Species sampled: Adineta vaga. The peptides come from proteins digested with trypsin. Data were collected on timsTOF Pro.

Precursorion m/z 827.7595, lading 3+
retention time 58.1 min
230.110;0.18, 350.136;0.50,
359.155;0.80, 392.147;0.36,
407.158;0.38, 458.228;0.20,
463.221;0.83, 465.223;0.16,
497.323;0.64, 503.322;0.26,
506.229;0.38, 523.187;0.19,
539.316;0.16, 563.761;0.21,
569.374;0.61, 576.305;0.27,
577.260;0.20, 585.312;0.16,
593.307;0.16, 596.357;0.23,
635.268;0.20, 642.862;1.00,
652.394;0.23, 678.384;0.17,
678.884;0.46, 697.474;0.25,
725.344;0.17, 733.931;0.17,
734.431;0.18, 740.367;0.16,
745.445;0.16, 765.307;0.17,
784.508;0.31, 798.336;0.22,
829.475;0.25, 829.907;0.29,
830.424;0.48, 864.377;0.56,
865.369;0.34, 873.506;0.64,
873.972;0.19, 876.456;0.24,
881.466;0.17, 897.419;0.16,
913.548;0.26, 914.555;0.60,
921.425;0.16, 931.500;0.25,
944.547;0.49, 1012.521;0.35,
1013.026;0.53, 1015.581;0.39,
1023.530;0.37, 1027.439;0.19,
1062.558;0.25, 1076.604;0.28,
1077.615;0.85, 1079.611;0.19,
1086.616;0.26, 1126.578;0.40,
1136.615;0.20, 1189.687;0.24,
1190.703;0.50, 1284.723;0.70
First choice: TQEVYNEYVAPTAAAGAEIVKEK
Reliability: 99%
Modifications: none
Precursor error: +5.3 ppm
Bond coverage: 14 of 22
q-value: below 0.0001
Observed mass: 2480.257 Da
Order taken from the database: T1-Q2, Y5-N6, P11-T12, G16-A17, E18-I19, V20-K23
Labelled peaks: y13++ 642.862 | internal EYVA 463.221 | b3 359.155 | y13 1284.723 | y8 873.506 | b7 864.377 | y19++ isotope 1013.026 | y9 944.547 | y21++ 1126.578 | y10 1015.581 | internal YNE 407.158 | internal EVYN 506.229 | y19++ 1012.521 | y4 503.322 | y11 1086.616 | b4 458.228 | y17++ 873.972 | b8 1027.439 | b2 230.110 | y14++ 678.384 | y6 745.445